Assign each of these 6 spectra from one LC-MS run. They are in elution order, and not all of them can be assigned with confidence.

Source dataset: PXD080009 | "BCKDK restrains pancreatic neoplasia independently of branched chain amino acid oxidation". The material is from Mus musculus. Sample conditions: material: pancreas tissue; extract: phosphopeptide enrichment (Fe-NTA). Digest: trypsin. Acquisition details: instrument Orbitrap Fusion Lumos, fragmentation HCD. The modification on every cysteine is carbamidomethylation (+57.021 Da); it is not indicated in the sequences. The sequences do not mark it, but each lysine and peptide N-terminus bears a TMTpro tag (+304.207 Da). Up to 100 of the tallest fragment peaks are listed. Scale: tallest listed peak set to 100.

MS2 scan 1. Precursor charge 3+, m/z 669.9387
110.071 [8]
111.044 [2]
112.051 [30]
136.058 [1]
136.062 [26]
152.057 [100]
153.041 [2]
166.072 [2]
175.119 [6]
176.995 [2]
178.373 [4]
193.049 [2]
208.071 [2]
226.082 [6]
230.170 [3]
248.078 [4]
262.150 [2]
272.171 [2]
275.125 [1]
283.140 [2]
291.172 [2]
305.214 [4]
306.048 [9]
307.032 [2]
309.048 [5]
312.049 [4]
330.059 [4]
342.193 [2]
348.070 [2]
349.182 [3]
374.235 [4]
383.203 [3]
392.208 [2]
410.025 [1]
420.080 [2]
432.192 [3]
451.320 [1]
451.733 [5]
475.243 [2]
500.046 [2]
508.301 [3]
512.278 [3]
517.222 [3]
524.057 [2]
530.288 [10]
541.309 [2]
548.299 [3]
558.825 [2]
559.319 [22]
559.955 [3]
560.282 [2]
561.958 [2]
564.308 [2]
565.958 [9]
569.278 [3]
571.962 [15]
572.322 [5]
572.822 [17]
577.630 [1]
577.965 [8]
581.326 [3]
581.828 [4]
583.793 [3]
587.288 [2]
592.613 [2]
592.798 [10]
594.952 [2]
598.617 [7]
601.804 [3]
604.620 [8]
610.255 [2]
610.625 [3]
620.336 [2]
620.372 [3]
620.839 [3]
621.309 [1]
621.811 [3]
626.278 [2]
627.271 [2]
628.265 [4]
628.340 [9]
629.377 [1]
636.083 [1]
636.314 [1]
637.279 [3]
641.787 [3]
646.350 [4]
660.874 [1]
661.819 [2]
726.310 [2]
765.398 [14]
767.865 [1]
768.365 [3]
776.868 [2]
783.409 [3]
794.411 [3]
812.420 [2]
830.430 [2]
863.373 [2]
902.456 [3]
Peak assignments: Imm-H 110.071, y1 175.119, y2 262.150, cleaved tag 305.214, y3 349.182, y7-H3PO4^2 383.203, y7^2 432.192, y8-H3PO4^2 451.733, y5-H2O 541.309, y5 559.319, y11-H3PO4^2 592.798, b3-H3PO4 628.265, y6-H3PO4 628.340, prec-H3PO4^3 637.279, y11^2 641.787, y6 726.310, y7-H3PO4 765.398, y7 863.373, y8-H3PO4 902.456
Best candidate: S(+79.97)SS(+79.97)PGQHHS(+79.97)PLSSR
Conf.: 50%
Close rivals: S(+79.97)S(+79.97)SPGQHHS(+79.97)PLSSR (30%); SS(+79.97)S(+79.97)PGQHHS(+79.97)PLSSR (20%)
The doubt is over which residue is modified.
Organism: Mus musculus; Neutral mass: 2006.794 Da

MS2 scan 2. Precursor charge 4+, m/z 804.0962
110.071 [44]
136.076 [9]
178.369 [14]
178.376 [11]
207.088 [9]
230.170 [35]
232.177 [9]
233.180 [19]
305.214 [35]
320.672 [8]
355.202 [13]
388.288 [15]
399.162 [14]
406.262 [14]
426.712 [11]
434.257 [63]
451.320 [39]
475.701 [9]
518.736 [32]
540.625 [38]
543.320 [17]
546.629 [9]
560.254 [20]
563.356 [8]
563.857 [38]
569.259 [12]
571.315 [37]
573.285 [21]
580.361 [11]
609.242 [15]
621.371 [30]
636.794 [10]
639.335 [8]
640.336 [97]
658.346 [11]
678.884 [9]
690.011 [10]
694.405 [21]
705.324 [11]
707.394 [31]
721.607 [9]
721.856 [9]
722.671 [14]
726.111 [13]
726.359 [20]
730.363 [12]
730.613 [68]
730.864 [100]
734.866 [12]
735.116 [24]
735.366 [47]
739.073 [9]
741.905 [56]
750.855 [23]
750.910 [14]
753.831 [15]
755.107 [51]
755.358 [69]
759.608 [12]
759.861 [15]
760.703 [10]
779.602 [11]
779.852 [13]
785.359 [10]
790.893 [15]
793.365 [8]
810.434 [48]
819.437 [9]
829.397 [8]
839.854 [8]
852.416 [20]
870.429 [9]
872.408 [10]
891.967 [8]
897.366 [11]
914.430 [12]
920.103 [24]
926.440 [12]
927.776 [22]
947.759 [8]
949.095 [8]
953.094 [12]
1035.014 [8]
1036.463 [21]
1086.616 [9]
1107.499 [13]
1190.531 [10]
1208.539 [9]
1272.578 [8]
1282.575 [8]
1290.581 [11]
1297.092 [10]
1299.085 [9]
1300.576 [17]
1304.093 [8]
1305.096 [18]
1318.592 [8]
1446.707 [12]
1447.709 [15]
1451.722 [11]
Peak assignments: Imm-H 110.071, Imm-Y 136.076, cleaved tag 305.214, b3-H3PO4^2 320.672, a1 406.262, b5-H3PO4^2 426.712, b1 434.257, y1 451.320, b5^2 475.701, a2 543.320, y4^2 563.857, b2 571.315, y9^3 573.285, y2 580.361, y5^2 621.371, b3-H3PO4 640.336, y6^2 678.884, y3 694.405, y7^2 707.394, y8-H3PO4^2 741.905, prec-H3PO4^4 779.602, prec-H3PO4^4 isotope 779.852, y8^2 790.893, y9-H3PO4^2 810.434, b5-H3PO4 852.416, y10-H3PO4^2 891.967
Best candidate: EHS(+79.97)PDS(+79.97)DTYHS(+79.97)GDDKNEK
Conf.: 65%
Close rivals: EHS(+79.97)PDSDT(+79.97)YHS(+79.97)GDDKNEK (30%)
The doubt is over which residue is modified.
Organism: Mus musculus; Neutral mass: 3212.356 Da

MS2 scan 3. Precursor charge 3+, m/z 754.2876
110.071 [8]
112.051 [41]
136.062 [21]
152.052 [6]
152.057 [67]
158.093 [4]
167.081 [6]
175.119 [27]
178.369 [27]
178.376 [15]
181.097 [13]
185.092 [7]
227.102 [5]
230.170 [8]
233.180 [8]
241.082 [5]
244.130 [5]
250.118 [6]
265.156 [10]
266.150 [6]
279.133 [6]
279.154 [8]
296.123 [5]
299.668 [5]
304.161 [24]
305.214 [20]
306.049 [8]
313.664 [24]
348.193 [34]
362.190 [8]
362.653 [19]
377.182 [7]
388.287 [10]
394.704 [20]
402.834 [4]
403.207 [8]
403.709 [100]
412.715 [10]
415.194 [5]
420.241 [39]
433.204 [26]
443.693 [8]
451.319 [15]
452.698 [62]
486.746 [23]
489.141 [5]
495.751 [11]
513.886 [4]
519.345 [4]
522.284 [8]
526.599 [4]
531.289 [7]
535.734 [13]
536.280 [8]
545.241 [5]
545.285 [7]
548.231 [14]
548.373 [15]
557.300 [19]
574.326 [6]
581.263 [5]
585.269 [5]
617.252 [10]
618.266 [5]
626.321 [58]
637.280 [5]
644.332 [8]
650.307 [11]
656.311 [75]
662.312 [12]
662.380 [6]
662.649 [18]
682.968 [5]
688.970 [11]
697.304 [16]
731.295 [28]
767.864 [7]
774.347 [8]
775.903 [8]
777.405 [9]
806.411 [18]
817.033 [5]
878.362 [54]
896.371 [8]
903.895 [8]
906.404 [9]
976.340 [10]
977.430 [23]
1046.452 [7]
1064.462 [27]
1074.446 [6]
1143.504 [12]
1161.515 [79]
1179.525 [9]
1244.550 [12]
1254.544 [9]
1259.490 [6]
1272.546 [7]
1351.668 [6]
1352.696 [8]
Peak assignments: Imm-H 110.071, y1-NH3 158.093, y1 175.119, b2^2 279.154, y2 304.161, cleaved tag 305.214, b3-H3PO4^2 313.664, b4-H3PO4^2 362.190, b3^2 362.653, y3-H2O 415.194, b1 420.241, y3 433.204, b5-H3PO4^2 452.698, y4 548.231, b2 557.300, y10-H3PO4^2 581.263, y5-H3PO4 617.252, b3-H3PO4 626.321, y6-H3PO4 731.295, y7-H3PO4 878.362, y7 976.340, y8-H3PO4 977.430, y9-H3PO4 1064.462, y10-H3PO4 1161.515, y10 1259.490
Best candidate: DHS(+79.97)PT(+79.97)PSVFNS(+79.97)DEER
Conf.: 99%
Close rivals: nothing close
Modifications: phosphorylation on S3, phosphorylation on T5 and phosphorylation on S11; Precursor mass error: -1.7 ppm; Intensity explained: 39%; Organism: Mus musculus; Neutral mass: 2259.841 Da; Stretches of unproven order: P4-T5, P6-V8, F9-S11

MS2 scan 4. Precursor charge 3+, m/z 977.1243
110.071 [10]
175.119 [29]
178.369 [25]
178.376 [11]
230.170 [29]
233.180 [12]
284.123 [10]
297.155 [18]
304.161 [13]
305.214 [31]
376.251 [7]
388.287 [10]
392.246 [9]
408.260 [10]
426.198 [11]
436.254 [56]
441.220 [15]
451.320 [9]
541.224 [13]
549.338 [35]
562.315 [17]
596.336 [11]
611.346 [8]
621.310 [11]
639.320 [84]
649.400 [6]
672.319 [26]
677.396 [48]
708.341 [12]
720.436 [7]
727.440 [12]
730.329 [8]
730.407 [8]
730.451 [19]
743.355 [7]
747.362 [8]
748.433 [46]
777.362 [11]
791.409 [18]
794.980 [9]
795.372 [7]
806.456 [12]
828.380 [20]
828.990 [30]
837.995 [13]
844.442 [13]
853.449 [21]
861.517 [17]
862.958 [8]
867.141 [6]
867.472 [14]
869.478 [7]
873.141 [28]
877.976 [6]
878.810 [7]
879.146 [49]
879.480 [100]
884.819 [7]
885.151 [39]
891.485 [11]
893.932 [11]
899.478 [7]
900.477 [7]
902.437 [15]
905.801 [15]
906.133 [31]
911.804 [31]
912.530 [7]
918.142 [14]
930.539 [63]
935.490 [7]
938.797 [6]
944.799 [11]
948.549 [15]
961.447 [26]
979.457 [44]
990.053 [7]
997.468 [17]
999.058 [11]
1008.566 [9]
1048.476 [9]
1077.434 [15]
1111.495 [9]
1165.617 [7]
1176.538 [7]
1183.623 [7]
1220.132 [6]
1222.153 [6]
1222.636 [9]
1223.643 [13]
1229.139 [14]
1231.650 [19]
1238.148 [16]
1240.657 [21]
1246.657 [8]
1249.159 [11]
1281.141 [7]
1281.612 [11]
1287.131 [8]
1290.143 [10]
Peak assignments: Imm-H 110.071, y1 175.119, y2 304.161, cleaved tag 305.214, a1 408.260, b1 436.254, y3 441.220, b2 549.338, y5-H2O 621.310, y5 639.320, a3 649.400, b3 677.396, y6-H3PO4 708.341, a4 720.436, b8-H3PO4^2 730.451, b4 748.433, y7-H3PO4 795.372, b5 861.517, b10-H3PO4^2 877.976, y13-H3PO4^2 902.437, b6-H3PO4 930.539, y9-H3PO4 979.457, y9 1077.434
Best candidate: MLQAIS(+79.97)PKQS(+79.97)PSSS(+79.97)PTHER
Conf.: 98%
Close rivals: nothing close
Modifications: phosphorylation on S6, phosphorylation on S10 and phosphorylation on S14; Precursor mass error: +0.2 ppm; Intensity explained: 35%; Organism: Mus musculus; Neutral mass: 2928.351 Da; Stretches of unproven order: S6-S10, P11-S14, P15-T16

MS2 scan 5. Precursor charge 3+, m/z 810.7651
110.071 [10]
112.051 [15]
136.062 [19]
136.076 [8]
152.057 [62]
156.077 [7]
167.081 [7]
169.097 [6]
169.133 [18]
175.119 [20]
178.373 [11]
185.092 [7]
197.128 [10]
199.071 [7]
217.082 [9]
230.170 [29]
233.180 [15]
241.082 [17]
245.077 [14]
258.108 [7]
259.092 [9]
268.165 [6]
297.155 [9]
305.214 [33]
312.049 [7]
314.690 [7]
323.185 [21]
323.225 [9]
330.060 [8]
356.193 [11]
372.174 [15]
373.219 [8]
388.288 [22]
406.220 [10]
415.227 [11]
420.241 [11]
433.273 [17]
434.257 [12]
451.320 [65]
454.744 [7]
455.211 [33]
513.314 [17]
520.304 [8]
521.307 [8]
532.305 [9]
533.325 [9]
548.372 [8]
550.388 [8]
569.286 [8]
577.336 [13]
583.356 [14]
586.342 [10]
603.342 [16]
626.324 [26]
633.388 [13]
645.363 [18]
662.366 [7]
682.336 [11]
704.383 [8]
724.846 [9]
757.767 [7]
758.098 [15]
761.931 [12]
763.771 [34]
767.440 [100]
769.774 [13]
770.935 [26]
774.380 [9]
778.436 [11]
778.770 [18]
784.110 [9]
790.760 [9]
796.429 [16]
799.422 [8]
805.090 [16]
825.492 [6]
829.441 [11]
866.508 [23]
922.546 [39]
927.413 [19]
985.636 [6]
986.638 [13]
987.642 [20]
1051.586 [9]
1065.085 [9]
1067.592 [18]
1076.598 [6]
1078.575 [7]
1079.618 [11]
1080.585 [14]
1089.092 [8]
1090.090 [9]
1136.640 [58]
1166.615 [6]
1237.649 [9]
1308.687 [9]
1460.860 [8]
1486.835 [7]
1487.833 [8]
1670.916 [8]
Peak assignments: y1 175.119, cleaved tag 305.214, b3-H3PO4^2 323.185, y3-NH3 356.193, b3^2 372.174, y3 373.219, b5-H3PO4^2 415.227, b1 420.241, b5-H2O^2 455.211, b7^2 569.286, y5 583.356, b3-H3PO4 645.363, b10-NH3^2 724.846, y7 767.440, b11-NH3^2 774.380, prec-NH3^3 805.090, b5-H3PO4 829.441, y8 866.508, y14-NH3 1486.835, y14-NH3 isotope 1487.833, y16-NH3 1670.916
Best candidate: DRS(+79.97)PSPLRGN(+0.98)VVPSPLPTR
Conf.: 60%
Close rivals: DRS(+79.97)PSPLRGNVVPSPLPTR via the M+1 peak (30%)
The extra dalton could be deamidation or an isotope peak.
Organism: Mus musculus; Neutral mass: 2429.273 Da

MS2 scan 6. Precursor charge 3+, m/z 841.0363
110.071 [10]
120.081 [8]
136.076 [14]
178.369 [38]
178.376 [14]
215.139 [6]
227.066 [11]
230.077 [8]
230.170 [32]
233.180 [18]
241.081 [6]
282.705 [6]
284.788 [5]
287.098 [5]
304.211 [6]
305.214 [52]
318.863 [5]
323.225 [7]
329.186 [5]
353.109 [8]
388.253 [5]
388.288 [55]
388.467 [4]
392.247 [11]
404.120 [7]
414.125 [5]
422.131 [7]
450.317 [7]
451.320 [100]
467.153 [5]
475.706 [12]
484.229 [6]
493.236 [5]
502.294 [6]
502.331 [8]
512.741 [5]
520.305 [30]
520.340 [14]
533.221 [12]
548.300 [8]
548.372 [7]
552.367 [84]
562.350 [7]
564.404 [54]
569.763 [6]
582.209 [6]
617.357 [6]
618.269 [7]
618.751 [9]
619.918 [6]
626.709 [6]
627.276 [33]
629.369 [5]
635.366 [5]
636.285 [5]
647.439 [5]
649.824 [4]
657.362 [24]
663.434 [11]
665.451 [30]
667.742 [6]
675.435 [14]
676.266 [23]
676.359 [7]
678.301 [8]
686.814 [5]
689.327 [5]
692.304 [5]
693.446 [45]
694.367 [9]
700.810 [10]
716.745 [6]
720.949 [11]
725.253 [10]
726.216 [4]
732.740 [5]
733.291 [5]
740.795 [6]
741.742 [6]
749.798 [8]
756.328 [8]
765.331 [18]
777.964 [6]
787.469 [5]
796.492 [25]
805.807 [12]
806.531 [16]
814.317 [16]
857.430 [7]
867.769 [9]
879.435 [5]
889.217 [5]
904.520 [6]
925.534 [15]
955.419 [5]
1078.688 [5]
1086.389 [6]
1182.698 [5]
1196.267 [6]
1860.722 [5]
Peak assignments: Imm-H 110.071, Imm-F 120.081, internal-GN(+0.98)G 230.077, internal-N(+0.98)GN 287.098, cleaved tag 305.214, b3^2 329.186, b1 392.247, y1 451.320, b6-H3PO4^2 475.706, b2-H2O 502.294, b2 520.305, b7-H3PO4^2 533.221, y2 552.367, b7^2 582.209, b9-H3PO4^2 618.751, a3 629.369, y3-H2O 647.439, b3 657.362, y3 665.451, b9^2 667.742, b10-H3PO4^2 676.266, b10-NH3^2 716.745, b10^2 725.253, b11-H3PO4^2 749.798, y4 796.492, b12-H3PO4^2 814.317, y5 925.534
Best candidate: SQHS(+79.97)S(+79.97)GN(+0.98)GNDFEMITK
Conf.: 90%
Close rivals: nothing close
Modifications: phosphorylation on S4, phosphorylation on S5 and deamidation on N7; Precursor mass error: -0.8 ppm; Intensity explained: 41%; Organism: Mus musculus; Neutral mass: 2520.087 Da; Stretches of unproven order: S4-N7, G8-N9